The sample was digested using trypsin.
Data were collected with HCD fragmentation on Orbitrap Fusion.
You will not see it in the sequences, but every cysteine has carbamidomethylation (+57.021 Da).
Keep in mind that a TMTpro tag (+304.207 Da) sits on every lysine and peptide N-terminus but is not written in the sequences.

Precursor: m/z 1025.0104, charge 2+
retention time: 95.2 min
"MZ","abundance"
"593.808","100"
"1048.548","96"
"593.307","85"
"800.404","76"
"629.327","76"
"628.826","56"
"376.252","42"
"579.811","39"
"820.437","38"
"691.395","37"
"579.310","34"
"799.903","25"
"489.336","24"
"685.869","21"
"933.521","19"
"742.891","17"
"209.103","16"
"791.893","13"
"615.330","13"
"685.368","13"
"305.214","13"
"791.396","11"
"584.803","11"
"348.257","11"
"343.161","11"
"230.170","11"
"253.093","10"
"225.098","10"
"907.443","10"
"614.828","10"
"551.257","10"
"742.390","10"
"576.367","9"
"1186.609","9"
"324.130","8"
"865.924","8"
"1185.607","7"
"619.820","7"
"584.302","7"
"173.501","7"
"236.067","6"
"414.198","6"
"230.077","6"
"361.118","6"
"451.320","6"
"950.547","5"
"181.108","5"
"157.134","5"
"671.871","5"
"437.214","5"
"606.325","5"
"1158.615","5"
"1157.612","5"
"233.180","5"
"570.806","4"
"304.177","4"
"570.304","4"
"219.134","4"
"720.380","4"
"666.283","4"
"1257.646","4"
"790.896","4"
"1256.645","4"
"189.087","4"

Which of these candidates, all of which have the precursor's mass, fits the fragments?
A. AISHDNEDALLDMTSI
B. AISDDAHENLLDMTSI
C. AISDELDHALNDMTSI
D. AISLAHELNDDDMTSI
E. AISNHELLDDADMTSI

Answer: C
Matched b and y fragment ions: 6 for A, 7 for B, 15 for C, 6 for D and 6 for E.

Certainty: 99%
Identified fragments: b(8)^2+ isotope (593.808), b(7) (1048.548), b(8)^2+ (593.307), b(9)^2+ isotope (629.327), b(9)^2+ (628.826), b(1) (376.252), b(5) (820.437), b(4) (691.395), b(12)^2+ (799.903), b(2) (489.336), b(10)^2+ isotope (685.869), b(6) (933.521), b(11)^2+ isotope (742.891), int. HA (209.103), b(12)-NH3^2+ isotope (791.893), b(10)^2+ (685.368), whole tag (305.214), b(12)-NH3^2+ (791.396), a(1) (348.257), int. LND (343.161), int. DH (253.093), int. DH-CO (225.098), b(11)^2+ (742.390), b(3) (576.367), b(8) isotope (1186.609), int. DHA (324.130), b(8) (1185.607), b(9)-H2O^2+ (619.820), b(8)-H2O^2+ (584.302), int. ALND (414.198), int. ND (230.077), int. NDM (361.118), int. HA-CO (181.108), int. LDHA (437.214), a(8) isotope (1158.615), a(8) (1157.612), y(2) (219.134), b(9) isotope (1257.646), b(12)-H2O^2+ (790.896), b(9) (1256.645), int. TS (189.087)